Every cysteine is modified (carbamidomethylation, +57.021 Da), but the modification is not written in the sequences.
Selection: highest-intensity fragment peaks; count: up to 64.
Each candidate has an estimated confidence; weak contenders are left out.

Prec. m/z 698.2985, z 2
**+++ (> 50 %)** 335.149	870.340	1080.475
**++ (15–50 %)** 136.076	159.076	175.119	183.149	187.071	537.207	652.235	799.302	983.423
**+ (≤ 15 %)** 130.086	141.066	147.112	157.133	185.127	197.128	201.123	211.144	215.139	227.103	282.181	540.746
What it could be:
- GEEPIAFDSDCR - 99%
Precursor mass error: +3.7 ppm
Intensity explained: 86%
Bond coverage: 9 of 11
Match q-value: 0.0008
Observed mass: 1394.582 Da
Labelled peaks: y1 at 175.119; y2 at 335.149; y4 at 537.207; y5 at 652.235; y6 at 799.302; y7 at 870.340; y8 at 983.423; y9 at 1080.475; y9²⁺ at 540.746; b2 at 187.071; a2 at 159.076; int IA-CO at 157.133; int PI-CO at 183.149; int IA at 185.127; int PI at 211.144; int EP at 227.103; int PIA at 282.181

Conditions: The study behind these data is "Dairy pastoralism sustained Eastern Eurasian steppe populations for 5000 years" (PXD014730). Sample details: organism: Homo sapiens (ancient); material: dental calculus; extract: demineralized, SP3 protein extraction. The protease used was trypsin. Which instrument? Q Exactive.